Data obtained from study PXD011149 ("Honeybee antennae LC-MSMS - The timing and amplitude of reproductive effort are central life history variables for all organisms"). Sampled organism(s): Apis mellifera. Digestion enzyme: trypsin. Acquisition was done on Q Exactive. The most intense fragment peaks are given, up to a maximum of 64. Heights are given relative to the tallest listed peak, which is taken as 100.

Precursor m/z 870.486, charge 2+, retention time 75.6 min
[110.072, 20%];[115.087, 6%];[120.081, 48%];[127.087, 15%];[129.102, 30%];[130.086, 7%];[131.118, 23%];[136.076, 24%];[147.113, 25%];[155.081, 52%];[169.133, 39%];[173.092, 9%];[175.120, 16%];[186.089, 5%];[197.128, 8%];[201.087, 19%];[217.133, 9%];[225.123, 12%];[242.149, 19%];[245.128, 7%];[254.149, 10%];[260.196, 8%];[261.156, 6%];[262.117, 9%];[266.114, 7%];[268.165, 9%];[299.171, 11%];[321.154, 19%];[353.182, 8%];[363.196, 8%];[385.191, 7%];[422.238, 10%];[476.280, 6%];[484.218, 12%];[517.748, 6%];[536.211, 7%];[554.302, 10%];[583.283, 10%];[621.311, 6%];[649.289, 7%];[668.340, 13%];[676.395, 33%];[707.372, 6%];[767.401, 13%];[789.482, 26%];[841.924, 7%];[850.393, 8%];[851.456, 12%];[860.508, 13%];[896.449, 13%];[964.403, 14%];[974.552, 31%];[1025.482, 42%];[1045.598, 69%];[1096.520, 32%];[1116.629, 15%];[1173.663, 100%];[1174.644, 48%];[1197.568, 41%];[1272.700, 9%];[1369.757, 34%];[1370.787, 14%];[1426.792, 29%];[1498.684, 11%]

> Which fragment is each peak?
175.120 = y1 +R, 363.196 = y3 +ST, 476.280 = y4 +I, 676.395 = y6 +SL, 789.482 = y7 +I, 860.508 = y8 +A, 974.552 = y9 +N, 1045.598 = y10 +A, 1116.629 = y11 +A, 1173.663 = y12 +G, 1272.700 = y13 +V, 1369.757 = y14 +P, 1426.792 = y15 +G, 201.087 = b2 +EA, 353.182 = b4-H2O, 173.092 = a2, 254.149 = int(GPV), 268.165 = int(LGP)

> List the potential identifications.
EALGPVGAANAISLISTR (0.99)
Another precursor seems to contribute: LQGPFTAEEVNYMLK, 2+, precursor 870.44. Ions: 147.113 = y1, 242.149 = b2, 260.196 = y2, 299.171 = b3, 668.340 = y5, 896.449 = y7, 1197.568 = y10